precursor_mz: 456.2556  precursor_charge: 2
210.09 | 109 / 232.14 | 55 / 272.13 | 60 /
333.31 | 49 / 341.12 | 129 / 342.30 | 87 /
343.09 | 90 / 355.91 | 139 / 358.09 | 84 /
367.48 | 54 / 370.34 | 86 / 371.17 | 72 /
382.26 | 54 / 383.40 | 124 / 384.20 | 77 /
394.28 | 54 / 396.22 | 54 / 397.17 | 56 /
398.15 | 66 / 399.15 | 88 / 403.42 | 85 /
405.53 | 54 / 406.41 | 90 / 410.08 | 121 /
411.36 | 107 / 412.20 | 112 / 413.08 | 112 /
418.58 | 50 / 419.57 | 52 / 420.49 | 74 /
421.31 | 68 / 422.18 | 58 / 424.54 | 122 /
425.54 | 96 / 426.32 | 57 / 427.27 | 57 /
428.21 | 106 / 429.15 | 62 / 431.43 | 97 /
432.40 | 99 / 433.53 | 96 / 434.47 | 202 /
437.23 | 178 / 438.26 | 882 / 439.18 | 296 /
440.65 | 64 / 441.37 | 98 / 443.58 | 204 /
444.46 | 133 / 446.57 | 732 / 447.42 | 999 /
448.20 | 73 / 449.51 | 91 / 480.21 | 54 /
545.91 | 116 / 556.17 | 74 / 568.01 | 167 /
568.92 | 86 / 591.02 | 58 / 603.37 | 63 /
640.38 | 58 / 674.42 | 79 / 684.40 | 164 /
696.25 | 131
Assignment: NIQANVPR
Assignment confidence: very high
Elemental formula: C38H66N14O12 | Calculated monoisotopic mass: 910.4985 Da | Mass error: -2.0 ppm | Bond coverage: 3 of 7 | Measured neutral mass: 910.497 Da | Order taken from the database: N1-I2, A4-V6, P7-R8
Fragment annotation: b2-H2O = 210.09 | y2 = 272.13 | precursor-H2O²⁺ = 447.42 | y5 = 556.17 | b6 = 640.38 | y6 = 684.40

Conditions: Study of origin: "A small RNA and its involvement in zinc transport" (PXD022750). Taxonomy: Haloferax volcanii. Sample details: strain: H66; genotype: wild type; material: cells; extract: cytosolic fraction; medium: Hv-Ca medium with uracil; time: exponential phase (OD650 0.6-0.74). Proteins were cut into peptides with trypsin. Data were collected with CID fragmentation on LTQ Orbitrap Velos. The fragment scans are low resolution (about ±0.5 m/z).